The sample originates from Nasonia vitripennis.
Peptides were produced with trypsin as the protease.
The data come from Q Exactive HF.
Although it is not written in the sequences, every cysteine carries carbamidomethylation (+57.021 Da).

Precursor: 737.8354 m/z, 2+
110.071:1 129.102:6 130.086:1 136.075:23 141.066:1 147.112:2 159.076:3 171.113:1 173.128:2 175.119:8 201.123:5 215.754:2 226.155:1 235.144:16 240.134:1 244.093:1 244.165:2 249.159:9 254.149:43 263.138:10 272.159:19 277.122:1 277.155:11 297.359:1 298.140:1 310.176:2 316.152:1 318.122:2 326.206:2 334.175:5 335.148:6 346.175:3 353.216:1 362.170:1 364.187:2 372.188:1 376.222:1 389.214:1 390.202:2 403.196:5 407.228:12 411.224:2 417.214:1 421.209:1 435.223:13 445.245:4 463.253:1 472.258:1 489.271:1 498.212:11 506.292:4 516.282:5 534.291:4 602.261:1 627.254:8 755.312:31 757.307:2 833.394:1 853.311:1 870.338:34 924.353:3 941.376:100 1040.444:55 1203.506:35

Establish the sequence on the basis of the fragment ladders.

Converting the precursor at m/z 737.8354 (2+) to neutral mass gives 1473.656 Da.

Series: y; read from: C-terminus; start: water plus a proton (19.018):
y1 175.119: +156.101 = R
y2 335.148: +160.029 = C(+57.02)
y3 498.212: +163.064 = Y
y4 627.254: +129.042 = E
y5 755.312: +128.058 = Q
y6 870.338: +115.026 = D
y7 941.376: +71.038 = A
y8 1040.444: +99.068 = V
y9 1203.506: +163.062 = Y
The whole peptide (MH+) lies 271.16 above the last y ion, matching a gap, not read here

b series, N-terminal residue first, counted from a proton (1.007):
b2 159.076: +158.069 = a mass that would fit A + S, or G + T
b3 272.159: +113.083 = L/I
b4 435.223: +163.064 = Y
b5 534.291: +99.068 = V

These steps get as far as (158.069 Da)LYVADQEYCR, leaving the gaps open. Leu and Ile weigh the same, so both are written L.

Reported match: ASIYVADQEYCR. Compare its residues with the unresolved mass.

158.069: AS, 158.069 by calculation
Calculated mass 1473.656 Da; observed 1473.656 Da.

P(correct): 0.99
Annotation:
- 136.075: imm(Y)
- 141.066: b2-H2O
- 159.076: b2
- 171.113: int. VA
- 173.128: int. SI-CO
- 175.119: y1
- 201.123: int. SI
- 235.144: int. YV-CO
- 244.093: int. DQ
- 244.165: a3
- 249.159: int. IY-CO
- 254.149: b3-H2O
- 263.138: int. YV
- 272.159: b3
- 277.155: int. IY
- 318.122: y2-NH3
- 334.175: int. YVA
- 335.148: y2
- 346.175: int. SIY-H2O
- 364.187: int. SIY
- 376.222: int. IYV
- 407.228: a4
- 417.214: b4-H2O
- 435.223: b4
- 463.253: int. SIYV
- 498.212: y3
- 506.292: a5
- 516.282: b5-H2O
- 534.291: b5
- 602.261: y9++
- 627.254: y4
- 755.312: y5
- 853.311: y6-NH3
- 870.338: y6
- 924.353: y7-NH3
- 941.376: y7
- 1040.444: y8
- 1203.506: y9